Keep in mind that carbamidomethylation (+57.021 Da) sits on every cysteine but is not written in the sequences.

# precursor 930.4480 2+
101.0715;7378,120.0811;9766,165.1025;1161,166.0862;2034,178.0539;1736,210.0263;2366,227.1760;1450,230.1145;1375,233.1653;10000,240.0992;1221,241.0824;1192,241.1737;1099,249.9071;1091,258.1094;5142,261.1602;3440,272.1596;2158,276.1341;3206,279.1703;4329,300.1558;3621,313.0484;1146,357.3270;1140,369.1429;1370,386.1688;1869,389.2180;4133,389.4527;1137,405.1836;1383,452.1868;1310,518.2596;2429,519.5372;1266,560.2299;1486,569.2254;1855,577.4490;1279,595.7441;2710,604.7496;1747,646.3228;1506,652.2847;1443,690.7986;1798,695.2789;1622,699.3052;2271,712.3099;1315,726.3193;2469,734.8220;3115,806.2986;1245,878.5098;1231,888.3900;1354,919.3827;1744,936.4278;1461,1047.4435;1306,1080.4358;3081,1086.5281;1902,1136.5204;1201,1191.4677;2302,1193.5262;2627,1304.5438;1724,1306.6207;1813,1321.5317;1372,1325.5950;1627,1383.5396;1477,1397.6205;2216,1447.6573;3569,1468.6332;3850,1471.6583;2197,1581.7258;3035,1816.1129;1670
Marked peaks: 166.0862 y1 | 279.1703 y2 | 1086.5281 y10 | 1471.6583 y13 | 261.1602 b2 | 389.2180 b3 | 518.2596 b4 | 646.3228 b5 | 1397.6205 b12 | 699.3052 b12 2+ | 1468.6332 b13 | 734.8220 b13 2+ | 1581.7258 b14 | 1325.5950 y12-NH3 | 1193.5262 b10-H2O | 690.7986 b12-NH3 2+ | 726.3193 b13-NH3 2+ | 233.1653 a2 | 227.1760 int LL | 230.1145 int QE-CO | 240.0992 int QE-H2O | 258.1094 int QE | 276.1341 int FQ | 386.1688 int QEQ | 101.0715 imm Q | 120.0811 imm F
Putative peptide: LFQEQQNEGHGEALLF, probability 99%
PTMs: none
Precursor error: -1.9 ppm
Source protein: Protein-arginine deiminase type-4 (PADI4, Q9UM07)
Residues: 500-515
Neutral mass: 1858.881 Da
Termini: one end was not made by the enzyme

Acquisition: Proteolytic enzyme: trypsin. Data were collected with HCD fragmentation on Q Exactive.